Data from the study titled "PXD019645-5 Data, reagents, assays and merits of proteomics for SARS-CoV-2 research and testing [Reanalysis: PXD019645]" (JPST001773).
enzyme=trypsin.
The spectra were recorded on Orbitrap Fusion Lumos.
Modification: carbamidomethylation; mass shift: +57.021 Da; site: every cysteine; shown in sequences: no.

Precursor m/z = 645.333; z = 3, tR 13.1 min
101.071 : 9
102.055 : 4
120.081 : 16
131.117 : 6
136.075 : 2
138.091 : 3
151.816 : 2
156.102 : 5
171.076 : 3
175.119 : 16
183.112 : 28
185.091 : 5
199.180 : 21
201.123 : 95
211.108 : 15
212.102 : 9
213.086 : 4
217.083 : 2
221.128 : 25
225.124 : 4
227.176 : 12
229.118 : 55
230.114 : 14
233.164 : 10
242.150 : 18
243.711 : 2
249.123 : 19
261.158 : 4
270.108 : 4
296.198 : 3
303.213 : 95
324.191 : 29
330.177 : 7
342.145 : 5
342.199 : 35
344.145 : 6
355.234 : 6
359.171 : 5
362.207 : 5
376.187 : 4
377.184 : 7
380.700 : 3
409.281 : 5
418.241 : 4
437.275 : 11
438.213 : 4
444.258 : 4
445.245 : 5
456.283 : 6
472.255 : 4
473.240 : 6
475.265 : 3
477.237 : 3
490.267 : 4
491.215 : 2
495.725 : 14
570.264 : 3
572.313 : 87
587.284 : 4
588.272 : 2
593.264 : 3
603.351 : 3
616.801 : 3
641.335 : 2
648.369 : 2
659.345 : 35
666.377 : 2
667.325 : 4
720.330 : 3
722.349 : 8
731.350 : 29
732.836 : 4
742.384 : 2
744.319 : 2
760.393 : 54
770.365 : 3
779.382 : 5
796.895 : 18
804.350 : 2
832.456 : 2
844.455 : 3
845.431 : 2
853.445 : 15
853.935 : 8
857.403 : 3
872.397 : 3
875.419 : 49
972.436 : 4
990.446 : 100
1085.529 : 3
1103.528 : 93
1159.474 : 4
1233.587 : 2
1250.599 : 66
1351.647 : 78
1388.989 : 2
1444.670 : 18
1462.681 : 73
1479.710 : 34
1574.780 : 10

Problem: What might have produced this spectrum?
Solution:
- EVLLQTFLDDTSPGDKR - near certain, 99%

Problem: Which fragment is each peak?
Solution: 990.446: y9, 201.123: a2, 303.213: y2, 1103.528: y10, 572.313: y5, 1351.647: y12, 1462.681: y13-NH3, 1250.599: y11, 229.118: b2, 760.393: y7, 875.419: y8, 342.199: b3, 659.345: y6, 1479.710: y13, 731.350: y13-H2O++, 324.191: b3-H2O, 221.128: internal-TF-CO, 199.180: internal-LL-CO, 249.123: internal-TF, 796.895: y14++, 242.150: internal-LQ, 120.081: immonium F, 175.119: y1, 211.108: b2-H2O, 853.445: y15++, 230.114: internal-QT, 495.725: y9++, 227.176: internal-LL, 437.275: b4-H2O, 1574.780: y14-H2O, 233.164: internal-FL-CO, 212.102: internal-QT-H2O, 101.071: immonium Q, 377.184: internal-QTF, 330.177: y6++, 344.145: internal-LDD, 355.234: internal-LLQ, 456.283: internal-LLQT, 185.091: internal-SP, 359.171: internal-QTF-H2O, 362.207: internal-TFL, 376.187: internal-FLD, 102.055: a1, 972.436: y9-H2O, 418.241: y3, 667.325: y12-H2O++, 261.158: internal-FL, 270.108: internal-PGD, 438.213: y8++, 490.267: internal-LQTF, 475.265: y4, 857.403: y8-H2O, 1085.529: y10-H2O, 380.700: y7++, 616.801: y11-H2O++, 477.237: internal-TFLD, 641.335: y6-H2O, 742.384: y7-H2O, 666.377: b6-H2O, 491.215: internal-FLDD, 217.083: internal-DT

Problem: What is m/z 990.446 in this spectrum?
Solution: The peak at m/z 990.446 is the ion y9, which here means the last 9 residues (DDTSPGDKR), charge 1+.